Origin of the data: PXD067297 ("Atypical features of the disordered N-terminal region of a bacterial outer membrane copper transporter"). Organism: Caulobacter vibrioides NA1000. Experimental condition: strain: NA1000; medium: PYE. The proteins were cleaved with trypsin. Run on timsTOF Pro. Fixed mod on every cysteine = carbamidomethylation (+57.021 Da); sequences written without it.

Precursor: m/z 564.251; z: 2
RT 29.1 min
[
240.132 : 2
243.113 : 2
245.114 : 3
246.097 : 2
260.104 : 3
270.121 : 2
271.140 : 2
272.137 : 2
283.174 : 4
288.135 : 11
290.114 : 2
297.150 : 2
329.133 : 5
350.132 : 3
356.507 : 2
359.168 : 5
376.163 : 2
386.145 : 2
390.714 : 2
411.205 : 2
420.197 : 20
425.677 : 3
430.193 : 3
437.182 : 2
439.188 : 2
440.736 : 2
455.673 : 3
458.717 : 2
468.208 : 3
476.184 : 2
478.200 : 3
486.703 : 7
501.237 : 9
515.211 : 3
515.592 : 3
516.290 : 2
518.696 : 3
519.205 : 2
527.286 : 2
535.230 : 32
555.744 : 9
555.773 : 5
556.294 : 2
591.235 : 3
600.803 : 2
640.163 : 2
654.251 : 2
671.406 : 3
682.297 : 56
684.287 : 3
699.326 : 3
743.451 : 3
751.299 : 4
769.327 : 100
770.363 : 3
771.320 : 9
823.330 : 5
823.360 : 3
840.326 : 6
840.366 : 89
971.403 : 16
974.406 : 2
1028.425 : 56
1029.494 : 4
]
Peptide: VGMASFDMNR, probability 0.99
PTMs: none
Theoretical neutral mass: 1126.4899 Da
Explained intensity: 74%
From protein: TonB-dependent receptor (CCNA_03249, A0A0H3CBW4)
Residues: 550-559
Fragment ions:
m/z 260.104: internal GMA
m/z 272.137: y2-NH3
m/z 288.135: b3
m/z 290.114: internal MAS
m/z 350.132: internal SFD
m/z 359.168: b4
m/z 376.163: y6-H2O++
m/z 420.197: y3
m/z 437.182: internal MASF
m/z 535.230: y4
m/z 555.744: p-NH3++
m/z 682.297: y5
m/z 769.327: y6
m/z 823.330: y7-NH3
m/z 840.366: y7
m/z 971.403: y8
m/z 1028.425: y9